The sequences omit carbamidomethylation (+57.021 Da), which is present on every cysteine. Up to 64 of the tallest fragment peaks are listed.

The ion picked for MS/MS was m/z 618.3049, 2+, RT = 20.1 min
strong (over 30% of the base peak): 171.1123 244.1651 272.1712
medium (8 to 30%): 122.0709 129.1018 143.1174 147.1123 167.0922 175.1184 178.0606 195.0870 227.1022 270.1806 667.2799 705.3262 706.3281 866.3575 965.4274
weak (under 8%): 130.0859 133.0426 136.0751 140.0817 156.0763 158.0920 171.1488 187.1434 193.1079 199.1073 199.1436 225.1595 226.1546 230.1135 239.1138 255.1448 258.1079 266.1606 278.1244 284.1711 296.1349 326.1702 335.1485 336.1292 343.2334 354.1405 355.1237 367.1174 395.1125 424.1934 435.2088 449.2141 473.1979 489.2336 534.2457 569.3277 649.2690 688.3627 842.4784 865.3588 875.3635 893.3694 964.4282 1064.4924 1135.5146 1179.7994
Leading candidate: GHTQQDPEVPK (0.99)
Modified residues: none
Calculated monoisotopic mass: 1234.5942 Da
Mass error: +0.8 ppm
Explained intensity: 31%
Cleavages seen: 7 of 10
Source protein: Interferon-induced 35 kDa protein (IFI35, P80217)
Position in protein: 54-64
Taxon: Homo sapiens
Neutral mass: 1234.595 Da
Order not shown by the fragments: G1-H2, Q5-D6, P7-E8
Matched peaks: y2 = 244.1651, b2 = 195.0870, y1-H2O = 129.1018, y1 = 147.1123, a2 = 167.0922, b6 = 667.2799, b3 = 296.1349, y5 = 569.3277, y2-H2O = 226.1546, y1-NH3 = 130.0859, int(PEV) = 326.1702, b8 = 893.3694, b6-H2O = 649.2690, b3-H2O = 278.1244, int(TQQD) = 473.1979, b4 = 424.1934, y3 = 343.2334, b5-H2O = 534.2457, b8-H2O = 875.3635
Looks chimeric with: VAVVCSSNQNR (2+), giving b2 = 171.1123, y1 = 175.1184, b3 = 270.1806, y6 = 705.3262, y7 = 865.3588, y8 = 964.4282

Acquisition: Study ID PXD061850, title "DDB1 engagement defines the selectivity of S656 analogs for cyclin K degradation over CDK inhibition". Sample source (organism): Homo sapiens. Sample details: strain: OCI-AML5; material: cells. Enzyme used for proteolysis: trypsin. Instrument: Q Exactive HF, HCD.